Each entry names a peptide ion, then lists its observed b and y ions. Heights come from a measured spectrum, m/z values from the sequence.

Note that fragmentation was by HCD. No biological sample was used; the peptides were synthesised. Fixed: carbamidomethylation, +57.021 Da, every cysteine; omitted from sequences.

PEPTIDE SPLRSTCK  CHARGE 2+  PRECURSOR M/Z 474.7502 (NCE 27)
147.113(63) = y1
185.092(18) = b2
298.176(6) = b3
307.143(28) = y2
382.708(5) = y6(2+)
401.697(5) = b7(2+)
408.191(5) = y3
431.234(100) = y7(2+)
454.277(13) = b4
495.223(13) = y4
541.309(8) = b5
642.357(40) = b6
651.324(20) = y5
764.408(33) = y6
802.388(68) = b7
861.461(5) = y7

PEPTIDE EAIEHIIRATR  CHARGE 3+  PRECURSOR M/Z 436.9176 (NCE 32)
175.119(21) = y1
201.087(8) = b2
252.156(3) = y4(2+)
276.167(5) = y2
308.698(12) = y5(2+)
347.204(5) = y3
365.240(30) = y6(2+)
433.770(77) = y7(2+)
498.291(100) = y8(2+)
554.833(52) = y9(2+)
590.352(17) = y10(2+)
616.389(2) = y5
729.473(2) = y6

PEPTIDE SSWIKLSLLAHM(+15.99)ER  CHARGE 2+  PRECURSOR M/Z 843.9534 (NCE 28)
175.119(40) = y1
361.151(100) = b3
474.235(40) = b4
588.256(20) = y4
607.340(40) = y10(2+)
659.293(40) = y5
715.414(60) = b6
772.377(40) = y6
885.461(20) = y7
972.493(80) = y8
1085.577(80) = y9
1213.672(60) = y10

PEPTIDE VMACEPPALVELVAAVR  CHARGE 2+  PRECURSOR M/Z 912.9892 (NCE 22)
175.119(4) = y1
231.116(4) = b2
274.187(3) = y2
302.153(5) = b3
345.224(3) = y3
416.262(7) = y4
462.184(10) = b4
591.227(62) = b5
617.880(67) = y12(2+)
628.414(2) = y6
682.401(3) = y13(2+)
688.279(6) = b6
757.457(5) = y7
762.416(15) = y14(2+)
797.935(24) = y15(2+)
856.369(3) = b8
856.525(7) = y8
863.455(4) = y16(2+)
1068.522(3) = b10
1137.699(10) = y11
1234.752(100) = y12
1363.794(12) = y13
1409.717(2) = b13
1523.825(2) = y14
1594.862(2) = y15

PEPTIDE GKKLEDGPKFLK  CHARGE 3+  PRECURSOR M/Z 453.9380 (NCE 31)
147.113(67) = y1
186.124(46) = b2
260.197(12) = y2
314.219(8) = b3
316.710(12) = y5(2+)
336.190(4) = b6(2+)
345.221(100) = y6(2+)
402.734(21) = y7(2+)
407.265(12) = y3
413.227(2) = b8(2+)
427.303(8) = b4
467.256(12) = y8(2+)
477.274(12) = b9(2+)
523.798(48) = y9(2+)
535.360(6) = y4
550.809(19) = b10(2+)
556.345(10) = b5
587.845(100) = y10(2+)
607.351(31) = b11(2+)
671.372(19) = b6
689.434(15) = y6
728.394(4) = b7
804.461(12) = y7
933.504(12) = y8
1046.588(8) = y9

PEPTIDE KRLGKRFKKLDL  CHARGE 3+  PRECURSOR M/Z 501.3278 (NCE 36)
132.102(27) = y1
247.129(44) = y2
285.203(7) = b2
370.256(16) = b6(2+)
443.790(7) = b7(2+)
507.838(36) = b8(2+)
571.885(100) = b9(2+)
628.427(37) = b10(2+)
685.941(49) = b11(2+)

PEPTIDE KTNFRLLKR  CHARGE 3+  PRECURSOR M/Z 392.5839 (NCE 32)
175.119(26) = y1
303.214(3) = y2
416.298(3) = y3
416.779(4) = y6(2+)
473.801(20) = y7(2+)
491.261(1) = b4
524.325(100) = y8(2+)
529.382(6) = y4
873.531(10) = b7

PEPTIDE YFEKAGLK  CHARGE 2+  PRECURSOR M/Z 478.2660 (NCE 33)
147.113(57) = y1
260.197(8) = y2
311.139(20) = b2
317.218(24) = y3
388.255(44) = y4
396.734(23) = y7(2+)
405.213(5) = b7(2+)
516.350(35) = y5
639.314(5) = b5
645.393(100) = y6
696.335(6) = b6
792.461(77) = y7

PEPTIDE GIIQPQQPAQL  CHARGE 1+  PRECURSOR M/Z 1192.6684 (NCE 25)
284.197(2) = b3
412.255(4) = b4
428.250(17) = y4
556.309(11) = y5
637.367(8) = b6
765.425(64) = b7
781.420(100) = y7
909.479(14) = y8
933.515(8) = b9
1022.563(3) = y9
1061.574(15) = b10